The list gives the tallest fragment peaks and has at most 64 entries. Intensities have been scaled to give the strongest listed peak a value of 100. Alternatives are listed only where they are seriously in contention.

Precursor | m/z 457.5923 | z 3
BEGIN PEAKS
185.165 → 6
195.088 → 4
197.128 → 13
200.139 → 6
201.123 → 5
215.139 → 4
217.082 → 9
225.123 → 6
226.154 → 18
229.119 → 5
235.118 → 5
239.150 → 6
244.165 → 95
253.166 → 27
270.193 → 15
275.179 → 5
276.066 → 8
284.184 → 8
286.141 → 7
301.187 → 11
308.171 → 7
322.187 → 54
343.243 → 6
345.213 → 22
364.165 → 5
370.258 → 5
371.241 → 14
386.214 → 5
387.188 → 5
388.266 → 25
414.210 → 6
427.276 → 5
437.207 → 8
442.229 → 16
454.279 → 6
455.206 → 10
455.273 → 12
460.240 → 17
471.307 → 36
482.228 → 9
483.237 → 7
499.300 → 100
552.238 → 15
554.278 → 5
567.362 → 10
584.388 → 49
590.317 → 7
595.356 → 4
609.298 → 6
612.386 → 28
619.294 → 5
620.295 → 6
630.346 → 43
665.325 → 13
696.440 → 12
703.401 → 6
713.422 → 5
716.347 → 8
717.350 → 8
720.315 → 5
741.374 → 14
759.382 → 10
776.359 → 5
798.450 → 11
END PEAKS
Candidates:
1) LRTQLEGIDTPK, 99%
Precursor error: -1.1 ppm
Matched intensity: 61%
Organism: Leishmania mexicana
Neutral mass: 1369.755 Da
Residues whose order the peaks leave open: L1-R2, P11-K12
Assigned peaks: 499.300 (b4), 244.165 (y2), 584.388 (a5), 630.346 (y6), 471.307 (a4), 612.386 (b5), 253.166 (b2-NH3), 345.213 (y3), 226.154 (y2-H2O), 460.240 (y4), 442.229 (y4-H2O), 270.193 (b2), 371.241 (b3), 741.374 (y7-H2O), 798.450 (b7), 759.382 (y7), 217.082 (internal DT), 286.141 (internal GID), 343.243 (a3), 201.123 (internal ID-CO), 387.188 (internal GIDT), 229.119 (internal ID), 386.214 (internal RTQ), 595.356 (b5-NH3)

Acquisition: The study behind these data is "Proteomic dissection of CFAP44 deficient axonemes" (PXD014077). The sample under study is from Leishmania mexicana MHOM/GT/2001/U1103. The enzyme used for digestion was trypsin. Instrument used: Q Exactive. Fragmentation used: HCD.